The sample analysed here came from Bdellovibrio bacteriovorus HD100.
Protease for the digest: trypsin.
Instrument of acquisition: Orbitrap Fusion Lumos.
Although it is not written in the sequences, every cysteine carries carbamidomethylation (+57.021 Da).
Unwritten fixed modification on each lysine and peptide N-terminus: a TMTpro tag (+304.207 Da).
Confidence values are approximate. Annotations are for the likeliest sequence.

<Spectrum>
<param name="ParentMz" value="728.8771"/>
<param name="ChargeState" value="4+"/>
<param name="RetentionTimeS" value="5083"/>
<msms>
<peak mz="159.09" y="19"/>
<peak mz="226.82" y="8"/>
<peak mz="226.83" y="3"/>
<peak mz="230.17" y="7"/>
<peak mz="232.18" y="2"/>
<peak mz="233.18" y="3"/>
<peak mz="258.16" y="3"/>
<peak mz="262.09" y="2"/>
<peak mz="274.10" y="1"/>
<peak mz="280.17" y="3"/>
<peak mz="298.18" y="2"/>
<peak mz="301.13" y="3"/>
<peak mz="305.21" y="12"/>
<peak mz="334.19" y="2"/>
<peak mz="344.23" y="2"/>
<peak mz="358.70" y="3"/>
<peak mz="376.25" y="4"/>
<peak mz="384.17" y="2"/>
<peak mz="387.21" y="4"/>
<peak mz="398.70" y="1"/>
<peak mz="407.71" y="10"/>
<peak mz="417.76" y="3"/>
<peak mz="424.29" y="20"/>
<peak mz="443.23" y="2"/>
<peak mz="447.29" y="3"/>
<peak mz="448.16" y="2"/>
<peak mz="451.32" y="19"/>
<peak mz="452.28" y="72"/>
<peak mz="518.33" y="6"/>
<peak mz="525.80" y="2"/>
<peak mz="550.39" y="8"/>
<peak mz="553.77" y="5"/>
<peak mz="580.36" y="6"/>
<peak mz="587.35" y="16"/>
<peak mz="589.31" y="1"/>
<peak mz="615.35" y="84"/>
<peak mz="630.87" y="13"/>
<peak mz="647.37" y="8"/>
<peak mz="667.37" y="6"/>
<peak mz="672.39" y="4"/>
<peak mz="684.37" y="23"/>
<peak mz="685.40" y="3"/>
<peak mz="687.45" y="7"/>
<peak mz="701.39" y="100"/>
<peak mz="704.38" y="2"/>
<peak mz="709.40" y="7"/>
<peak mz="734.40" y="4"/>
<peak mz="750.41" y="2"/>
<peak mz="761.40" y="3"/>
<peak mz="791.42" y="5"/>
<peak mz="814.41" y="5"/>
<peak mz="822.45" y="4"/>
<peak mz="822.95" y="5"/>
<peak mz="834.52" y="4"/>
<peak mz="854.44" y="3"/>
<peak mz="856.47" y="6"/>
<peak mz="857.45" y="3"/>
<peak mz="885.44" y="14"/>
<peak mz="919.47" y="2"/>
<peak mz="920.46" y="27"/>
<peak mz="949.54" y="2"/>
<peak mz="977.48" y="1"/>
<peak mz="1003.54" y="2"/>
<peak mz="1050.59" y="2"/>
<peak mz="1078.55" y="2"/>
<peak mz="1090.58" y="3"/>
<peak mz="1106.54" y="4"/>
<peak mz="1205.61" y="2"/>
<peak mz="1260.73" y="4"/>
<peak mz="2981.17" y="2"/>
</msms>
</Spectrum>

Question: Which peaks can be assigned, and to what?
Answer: y1 451.32, y2 550.39, y3 687.45, y3++ 344.23, y4 834.52, y4++ 417.76, y5 949.54, y6 1050.59, y6++ 525.80, y8 1260.73, y8++ 630.87, y9++ 704.38, y10++ 761.40, y11++ 854.44, b1 376.25, b2 447.29, b3 518.33, b4 647.37, b5 734.40, b6 791.42, b7 920.46, b8 1106.54, b9 1205.61, y9-CH4SO++ 672.39, y11-CH4SO++ 822.45, a8 1078.55, int(ESG) 274.10, int(WNM[Oxidation]) 448.16, imm W 159.09, intact tag 305.21, y11-CH4SO++ iso1 822.95

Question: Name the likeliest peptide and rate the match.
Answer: AAAESGEWVWNM[Oxidation]PLTDFHVK (prob. 99%)
Another precursor seems to contribute: FSQM[Oxidation]APISFFEEK, charge 3, m/z 729.05; its peaks: y2 580.36, b3 667.37, y3 709.40, y4 856.47, b5 885.44, y5 1003.54